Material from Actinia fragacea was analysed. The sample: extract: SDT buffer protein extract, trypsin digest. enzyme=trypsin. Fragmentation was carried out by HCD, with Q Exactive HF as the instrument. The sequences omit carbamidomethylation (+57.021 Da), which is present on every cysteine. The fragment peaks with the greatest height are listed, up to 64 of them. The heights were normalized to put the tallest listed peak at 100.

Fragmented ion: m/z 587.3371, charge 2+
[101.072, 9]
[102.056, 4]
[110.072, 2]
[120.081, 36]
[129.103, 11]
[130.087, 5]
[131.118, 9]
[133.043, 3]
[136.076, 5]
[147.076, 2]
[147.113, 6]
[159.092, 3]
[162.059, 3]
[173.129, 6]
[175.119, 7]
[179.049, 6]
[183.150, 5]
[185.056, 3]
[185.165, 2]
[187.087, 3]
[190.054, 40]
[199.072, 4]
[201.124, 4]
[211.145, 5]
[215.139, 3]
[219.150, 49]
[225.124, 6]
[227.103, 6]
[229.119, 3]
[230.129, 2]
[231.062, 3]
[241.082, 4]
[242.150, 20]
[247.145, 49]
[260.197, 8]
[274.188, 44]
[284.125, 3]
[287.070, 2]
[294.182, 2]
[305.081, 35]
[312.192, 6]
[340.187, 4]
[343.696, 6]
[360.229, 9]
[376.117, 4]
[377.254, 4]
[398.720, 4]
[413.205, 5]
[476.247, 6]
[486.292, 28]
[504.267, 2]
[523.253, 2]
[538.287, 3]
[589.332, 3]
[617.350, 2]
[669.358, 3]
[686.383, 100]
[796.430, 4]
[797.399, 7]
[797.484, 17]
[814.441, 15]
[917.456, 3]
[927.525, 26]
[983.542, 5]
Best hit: FVLQPISDVR
Probability correct: 99%
Elemental formula: C54H88N14O15 | Calculated mass: 1172.6554 Da | Precursor error: +3.7 ppm | Bonds covered: 7 of 9 | Protein match: Prefoldin subunit 1-like (LOC116288564, A0A6P8H4F3) | Protein positions: 68-77 | Measured neutral mass: 1172.660 Da | Peptide ends: one end was not made by the enzyme | Residues the ladder does not order: F1-V2, S7-D8
Assignments:
[101.072, 9] = immonium Q
[102.056, 4] = unknown
[110.072, 2] = unknown
[120.081, 36] = immonium F
[129.103, 11] = unknown
[130.087, 5] = unknown
[131.118, 9] = unknown
[133.043, 3] = unknown
[136.076, 5] = unknown
[147.076, 2] = unknown
[147.113, 6] = unknown
[159.092, 3] = unknown
[162.059, 3] = unknown
[173.129, 6] = int IS-CO
[175.119, 7] = y1
[179.049, 6] = unknown
[183.150, 5] = int PI-CO
[185.056, 3] = unknown
[185.165, 2] = unknown
[187.087, 3] = unknown
[190.054, 40] = unknown
[199.072, 4] = unknown
[201.124, 4] = int IS
[211.145, 5] = int PI
[215.139, 3] = unknown
[219.150, 49] = a2
[225.124, 6] = unknown
[227.103, 6] = unknown
[229.119, 3] = unknown
[230.129, 2] = unknown
[231.062, 3] = unknown
[241.082, 4] = unknown
[242.150, 20] = int LQ
[247.145, 49] = b2
[260.197, 8] = unknown
[274.188, 44] = y2
[284.125, 3] = unknown
[287.070, 2] = unknown
[294.182, 2] = unknown
[305.081, 35] = unknown
[312.192, 6] = unknown
[340.187, 4] = unknown
[343.696, 6] = y6²⁺
[360.229, 9] = b3
[376.117, 4] = unknown
[377.254, 4] = unknown
[398.720, 4] = y7-H2O²⁺
[413.205, 5] = int PISD
[476.247, 6] = y4
[486.292, 28] = unknown
[504.267, 2] = unknown
[523.253, 2] = unknown
[538.287, 3] = unknown
[589.332, 3] = y5
[617.350, 2] = unknown
[669.358, 3] = y6-NH3
[686.383, 100] = y6
[796.430, 4] = y7-H2O
[797.399, 7] = unknown
[797.484, 17] = unknown
[814.441, 15] = y7
[917.456, 3] = unknown
[927.525, 26] = y8
[983.542, 5] = unknown